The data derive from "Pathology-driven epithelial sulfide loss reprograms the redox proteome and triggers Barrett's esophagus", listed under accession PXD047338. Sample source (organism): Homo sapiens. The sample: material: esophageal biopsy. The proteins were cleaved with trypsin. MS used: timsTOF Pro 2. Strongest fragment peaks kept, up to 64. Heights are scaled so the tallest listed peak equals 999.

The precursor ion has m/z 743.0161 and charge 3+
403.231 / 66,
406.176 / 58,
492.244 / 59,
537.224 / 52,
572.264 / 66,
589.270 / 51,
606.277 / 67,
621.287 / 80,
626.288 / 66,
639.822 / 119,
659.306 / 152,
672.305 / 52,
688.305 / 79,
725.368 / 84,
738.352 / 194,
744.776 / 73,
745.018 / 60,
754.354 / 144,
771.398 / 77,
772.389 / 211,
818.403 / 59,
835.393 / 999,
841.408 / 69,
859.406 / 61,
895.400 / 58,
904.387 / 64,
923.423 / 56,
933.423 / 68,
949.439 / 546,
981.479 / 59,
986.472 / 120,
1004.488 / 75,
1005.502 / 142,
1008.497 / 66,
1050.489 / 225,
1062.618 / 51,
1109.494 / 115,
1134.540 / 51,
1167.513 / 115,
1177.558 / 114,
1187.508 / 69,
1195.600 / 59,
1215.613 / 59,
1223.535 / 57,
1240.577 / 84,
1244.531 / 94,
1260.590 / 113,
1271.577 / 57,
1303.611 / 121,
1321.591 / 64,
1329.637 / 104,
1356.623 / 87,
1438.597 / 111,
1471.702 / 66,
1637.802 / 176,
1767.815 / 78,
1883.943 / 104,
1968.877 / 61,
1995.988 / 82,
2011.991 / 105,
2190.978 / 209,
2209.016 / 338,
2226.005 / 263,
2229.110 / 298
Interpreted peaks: 403.231 (y4); 406.176 (int. SQW[Trp->Kynurenin]); 572.264 (b5); 659.306 (b6); 738.352 (y7); 771.398 (y8-CH4SO); 772.389 (b7); 835.393 (y8); 841.408 (b8-H2O); 859.406 (b8); 949.439 (y9); 1050.489 (y10); 1177.558 (b10); 1223.535 (y11-NH3); 1240.577 (y11); 1260.590 (b11-H2O); 1471.702 (b13-H2O); 1767.815 (y16-NH3); 1968.877 (y18-NH3)
Assignment: QLNSESLSQW[Trp->Kynurenin]TNPSTM[Oxidation]ANAK
How sure: 0.90
Theoretical neutral mass: 2226.0223 Da
Intensity explained: 42%
Bond coverage: 10 of 19
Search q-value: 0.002
Protein: Serpin B5 (SERPINB5, P36952)
Residues: 249-268
Species: Homo sapiens